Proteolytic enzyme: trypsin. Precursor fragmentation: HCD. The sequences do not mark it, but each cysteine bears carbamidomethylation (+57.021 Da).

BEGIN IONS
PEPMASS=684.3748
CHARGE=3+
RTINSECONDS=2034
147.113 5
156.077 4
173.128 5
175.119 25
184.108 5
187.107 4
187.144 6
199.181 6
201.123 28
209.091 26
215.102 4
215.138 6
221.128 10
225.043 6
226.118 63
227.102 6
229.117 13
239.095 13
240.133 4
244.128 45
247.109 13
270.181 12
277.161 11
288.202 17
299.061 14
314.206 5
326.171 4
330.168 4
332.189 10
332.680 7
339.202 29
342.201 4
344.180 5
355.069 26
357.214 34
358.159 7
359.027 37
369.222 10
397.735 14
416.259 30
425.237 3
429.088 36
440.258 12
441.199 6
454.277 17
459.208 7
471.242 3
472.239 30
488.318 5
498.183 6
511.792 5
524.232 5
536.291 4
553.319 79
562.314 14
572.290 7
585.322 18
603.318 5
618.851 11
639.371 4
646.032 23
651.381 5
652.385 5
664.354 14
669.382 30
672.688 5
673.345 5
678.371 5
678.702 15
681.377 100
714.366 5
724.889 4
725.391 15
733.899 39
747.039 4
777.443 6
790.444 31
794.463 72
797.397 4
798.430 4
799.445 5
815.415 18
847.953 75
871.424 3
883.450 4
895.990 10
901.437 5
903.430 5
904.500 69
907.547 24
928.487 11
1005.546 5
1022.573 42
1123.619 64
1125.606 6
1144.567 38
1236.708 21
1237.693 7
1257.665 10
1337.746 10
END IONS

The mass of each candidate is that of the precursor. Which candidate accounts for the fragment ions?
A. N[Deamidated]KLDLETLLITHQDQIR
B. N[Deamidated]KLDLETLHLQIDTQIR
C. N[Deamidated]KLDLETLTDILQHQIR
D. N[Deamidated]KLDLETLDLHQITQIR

The peptide is N[Deamidated]KLDLETLTDILQHQIR (C). b and y ions matched: 20 for A, 20 for B, 31 for C and 20 for D.

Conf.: almost certain
Fragment annotation: 681.377 = y5; 553.319 = y4; 847.953 = y14++; 794.463 = y6; 904.500 = y15++; 1123.619 = y9; 226.118 = b2-H2O; 244.128 = b2; 1022.573 = y8; 733.899 = y12++; 1144.567 = b10; 357.214 = b3; 790.444 = y13++; 416.259 = y3; 669.382 = y11++; 472.239 = b4; 339.202 = b3-H2O; 201.123 = int(LD-CO); 175.119 = y1; 907.547 = y7; 646.032 = y16+++; 1236.708 = y10; 585.322 = b5; 815.415 = b7; 288.202 = y2; 454.277 = y7++; 678.702 = prec-NH3+++; 725.391 = y12-NH3++; 397.735 = y6++; 562.314 = y9++; 664.354 = y5-NH3; 229.117 = int(LD); 928.487 = b8; 277.161 = y4++; 618.851 = y10++; 1337.746 = y11; 1257.665 = b11; 895.990 = y15-NH3++; 332.680 = y5-NH3++; 358.159 = int(DLE); 459.208 = int(DLET); 187.144 = int(TL-CO); 227.102 = b2-NH3; 777.443 = y6-NH3; 215.138 = int(TL); 678.371 = prec-H2O+++; 714.366 = b6; 1005.546 = y8-NH3; 344.180 = int(LET); 511.792 = y8++; 342.201 = int(LDL); 724.889 = y12-H2O++; 330.168 = int(LTD); 326.171 = int(LET-H2O); 797.397 = b7-H2O; 536.291 = y4-NH3; 471.242 = int(LDLE)